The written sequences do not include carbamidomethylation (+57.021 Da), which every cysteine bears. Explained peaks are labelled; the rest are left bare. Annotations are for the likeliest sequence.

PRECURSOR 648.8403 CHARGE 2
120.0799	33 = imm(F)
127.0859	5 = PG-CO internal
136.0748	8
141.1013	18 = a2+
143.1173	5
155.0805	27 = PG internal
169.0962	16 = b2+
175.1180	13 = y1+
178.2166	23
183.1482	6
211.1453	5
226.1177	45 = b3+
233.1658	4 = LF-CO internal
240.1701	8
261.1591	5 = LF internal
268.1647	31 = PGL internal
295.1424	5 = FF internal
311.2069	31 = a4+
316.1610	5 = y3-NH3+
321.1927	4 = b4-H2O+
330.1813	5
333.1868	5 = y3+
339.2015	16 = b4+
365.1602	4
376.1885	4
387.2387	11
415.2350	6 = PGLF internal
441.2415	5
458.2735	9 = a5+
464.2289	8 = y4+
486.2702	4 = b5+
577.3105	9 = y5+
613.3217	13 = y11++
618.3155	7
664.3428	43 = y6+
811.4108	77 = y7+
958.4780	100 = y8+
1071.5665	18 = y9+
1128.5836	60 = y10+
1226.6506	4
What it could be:
- APGLFFSLMASR | 0.99
PTMs: none
Calculated mass: 1295.6696 Da
Precursor mass error: -2.8 ppm
Bonds covered: 10 of 11
Taxon: Homo sapiens
Measured neutral mass: 1295.666 Da
Order not fixed by the main ion series: A10-S11

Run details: The biological source of the sample is Homo sapiens. Experimental condition: material: retinal pigment epithelium, organelle-enriched fraction; clinical group: early AMD (Minnesota Grading System stage 2). The digestion used trypsin. Measured on Orbitrap Fusion Lumos.